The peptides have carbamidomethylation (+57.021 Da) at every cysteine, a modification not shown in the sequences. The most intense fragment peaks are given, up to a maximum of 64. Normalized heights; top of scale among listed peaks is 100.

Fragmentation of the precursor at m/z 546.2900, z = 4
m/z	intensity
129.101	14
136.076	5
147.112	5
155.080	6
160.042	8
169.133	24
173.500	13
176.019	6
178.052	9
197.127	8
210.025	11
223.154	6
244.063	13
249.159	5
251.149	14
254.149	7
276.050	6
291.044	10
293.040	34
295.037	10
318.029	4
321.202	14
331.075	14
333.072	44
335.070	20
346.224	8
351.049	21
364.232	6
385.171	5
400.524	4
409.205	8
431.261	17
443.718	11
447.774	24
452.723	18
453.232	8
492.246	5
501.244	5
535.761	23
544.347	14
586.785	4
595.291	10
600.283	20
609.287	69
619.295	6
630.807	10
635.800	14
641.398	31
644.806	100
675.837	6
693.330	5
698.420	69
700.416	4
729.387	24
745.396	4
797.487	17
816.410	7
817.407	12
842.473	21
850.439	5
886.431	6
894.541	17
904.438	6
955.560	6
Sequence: HRLTHGDSPSEAPVGPLGQVK (98%)
Molecular formula: C94H152N30O30
Calculated monoisotopic mass: 2181.1291 Da
Mass error: +0.8 ppm
Taxon: Mus musculus
Order taken from the database: H1-D7, S10-E11, G18-V20
Ion assignments: 644.806: b12++, 609.287: b11++, 698.420: y7, 641.398: y6, 447.774: y9++, 169.133: int(PV-CO), 535.761: b10-H2O++, 600.283: b11-H2O++, 452.723: b8++, 797.487: y8, 894.541: y9, 431.261: y4, 635.800: b12-H2O++, 321.202: y6++, 544.347: y5, 129.101: y1-H2O, 817.407: b7, 443.718: b8-H2O++, 197.127: int(PV), 409.205: b7++, 254.149: int(PVG), 904.438: b8, 886.431: b8-H2O, 155.080: int(GP), 385.171: int(PSEA), 501.244: b9++, 693.330: b13++, 147.112: y1, 492.246: b9-H2O++
Another precursor seems to contribute: HLLPVETQR (2+), giving 251.149: b2, 364.232: b3, 729.387: y6, 842.473: y7, 955.560: y8

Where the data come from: Source species: Mus musculus. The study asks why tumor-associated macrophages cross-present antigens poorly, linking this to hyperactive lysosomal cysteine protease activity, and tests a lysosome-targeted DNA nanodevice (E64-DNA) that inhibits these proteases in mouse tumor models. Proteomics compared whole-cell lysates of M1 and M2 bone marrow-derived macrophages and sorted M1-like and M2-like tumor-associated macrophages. Cells lysed in 4% sodium deoxycholate, reduced with DTT, alkylated with iodoacetamide, trypsin digested overnight, SDC removed by TFA precipitation, desalted on Oasis HLB µElution plate; LC-MS/MS on Orbitrap Fusion Lumos. The enzyme used for digestion was trypsin. For these measurements the instrument was Orbitrap Fusion Lumos and fragmentation was done by HCD.